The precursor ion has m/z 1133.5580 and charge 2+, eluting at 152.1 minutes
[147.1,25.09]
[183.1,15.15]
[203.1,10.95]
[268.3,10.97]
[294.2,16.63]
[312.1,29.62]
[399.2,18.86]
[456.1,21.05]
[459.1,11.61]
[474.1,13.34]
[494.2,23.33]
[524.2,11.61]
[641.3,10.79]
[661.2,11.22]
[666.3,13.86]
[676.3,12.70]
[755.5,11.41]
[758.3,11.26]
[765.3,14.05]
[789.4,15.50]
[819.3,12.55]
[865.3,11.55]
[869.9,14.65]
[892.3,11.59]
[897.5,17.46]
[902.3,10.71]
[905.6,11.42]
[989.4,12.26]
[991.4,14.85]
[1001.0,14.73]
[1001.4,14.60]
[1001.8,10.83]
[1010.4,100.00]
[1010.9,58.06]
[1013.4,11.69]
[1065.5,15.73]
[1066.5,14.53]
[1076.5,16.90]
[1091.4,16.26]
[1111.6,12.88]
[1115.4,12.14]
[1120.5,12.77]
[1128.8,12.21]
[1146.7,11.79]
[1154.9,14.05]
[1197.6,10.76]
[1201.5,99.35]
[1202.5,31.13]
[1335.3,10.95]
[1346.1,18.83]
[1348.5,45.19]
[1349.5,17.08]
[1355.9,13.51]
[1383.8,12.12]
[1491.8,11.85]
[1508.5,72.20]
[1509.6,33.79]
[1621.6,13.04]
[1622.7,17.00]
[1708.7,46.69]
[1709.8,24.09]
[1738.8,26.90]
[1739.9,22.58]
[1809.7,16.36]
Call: FVPLTSIC[Carbamidomethyl]FPDSLLQDEER (99%)
Elemental formula: C101H156N24O33S
Precursor mass error: +1.2 ppm
Backbone bonds with an ion: 11 of 18
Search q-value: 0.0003
From protein: Proline-rich protein 12 (Prr12, E9PYL2)
Position in protein: 920-938
Taxon: Mus musculus
Identified fragments:
676.3  y5
758.3  b7
789.4  y6
902.3  y7
905.6  y15²⁺
989.4  y8
1001.4  y17-H2O²⁺
1010.4  y17²⁺
1065.5  b9
1201.5  y10
1202.5  y10 isotope
1348.5  y11
1349.5  y11 isotope
1508.5  y12
1509.6  y12 isotope
1621.6  y13
1708.7  y14
1709.8  y14 isotope
1809.7  y15

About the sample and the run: Sample from Mus musculus. Proteins were proteolysed with trypsin. Instrument: Orbitrap Fusion Lumos; fragmentation: HCD. Fragment m/z values are accurate only to about 0.5.